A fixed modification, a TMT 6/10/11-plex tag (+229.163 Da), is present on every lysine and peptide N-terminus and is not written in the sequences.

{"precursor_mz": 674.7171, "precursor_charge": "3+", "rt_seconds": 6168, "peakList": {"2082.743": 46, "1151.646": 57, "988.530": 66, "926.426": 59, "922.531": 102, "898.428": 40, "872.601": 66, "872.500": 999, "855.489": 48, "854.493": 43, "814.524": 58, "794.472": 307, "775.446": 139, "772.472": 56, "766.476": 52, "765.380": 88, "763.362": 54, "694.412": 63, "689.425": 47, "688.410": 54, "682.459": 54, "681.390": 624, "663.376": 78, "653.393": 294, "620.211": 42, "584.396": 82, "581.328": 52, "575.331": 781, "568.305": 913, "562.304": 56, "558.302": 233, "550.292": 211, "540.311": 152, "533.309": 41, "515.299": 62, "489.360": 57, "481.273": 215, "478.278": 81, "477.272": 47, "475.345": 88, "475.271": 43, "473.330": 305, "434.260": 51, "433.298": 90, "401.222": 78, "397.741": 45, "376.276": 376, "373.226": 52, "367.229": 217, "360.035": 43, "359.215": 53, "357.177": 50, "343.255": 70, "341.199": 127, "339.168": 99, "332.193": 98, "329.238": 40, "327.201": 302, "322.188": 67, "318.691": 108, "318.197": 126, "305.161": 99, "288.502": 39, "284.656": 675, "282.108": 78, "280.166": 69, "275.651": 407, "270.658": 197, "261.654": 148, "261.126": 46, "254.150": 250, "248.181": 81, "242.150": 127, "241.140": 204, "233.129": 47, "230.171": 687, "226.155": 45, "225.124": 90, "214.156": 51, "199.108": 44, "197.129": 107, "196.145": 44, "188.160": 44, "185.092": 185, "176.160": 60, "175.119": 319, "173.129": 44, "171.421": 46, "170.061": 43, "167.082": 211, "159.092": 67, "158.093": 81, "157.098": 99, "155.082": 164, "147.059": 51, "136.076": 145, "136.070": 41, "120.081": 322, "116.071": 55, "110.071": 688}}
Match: HNSILQLDPSIPGVFR
Posterior probability: 99%
Formula: C89[13C]4H149N24[15N]O25 | Intensity explained: 69% | Cleavages seen: 13 of 15 | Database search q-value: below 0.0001 | Stretches of unproven order: L7-D8, G13-V14
Fragment matches: 110.071 immonium H, 120.081 immonium F, 155.082 internal-PG, 157.098 internal-GV, 158.093 y1-NH3, 167.082 internal-PS-H2O, 175.119 y1, 185.092 internal-PS, 214.156 internal-LQ-CO, 230.171 whole tag, 241.140 b2²⁺, 242.150 internal-LQ, 254.150 internal-PGV, 275.651 b3-H2O²⁺, 284.656 b3²⁺, 305.161 y2-NH3, 322.188 y2, 332.193 b4-H2O²⁺, 341.199 b4²⁺, 357.177 internal-QLD, 367.229 b1, 397.741 b5²⁺, 401.222 internal-PGVF, 478.278 y4, 481.273 b2, 540.311 a3, 550.292 b3-H2O, 558.302 y5-NH3, 568.305 b3, 575.331 y5, 653.393 a4, 663.376 b4-H2O, 681.390 b4, 688.410 y6, 766.476 a5, 775.446 y7, 794.472 b5, 854.493 y8-H2O, 872.500 y8, 922.531 b6

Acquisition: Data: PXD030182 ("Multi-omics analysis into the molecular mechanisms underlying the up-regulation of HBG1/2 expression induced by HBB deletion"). The specimen is from Homo sapiens. Digestion protease: trypsin. Precursors were fragmented using HCD; instrument: LTQ Orbitrap.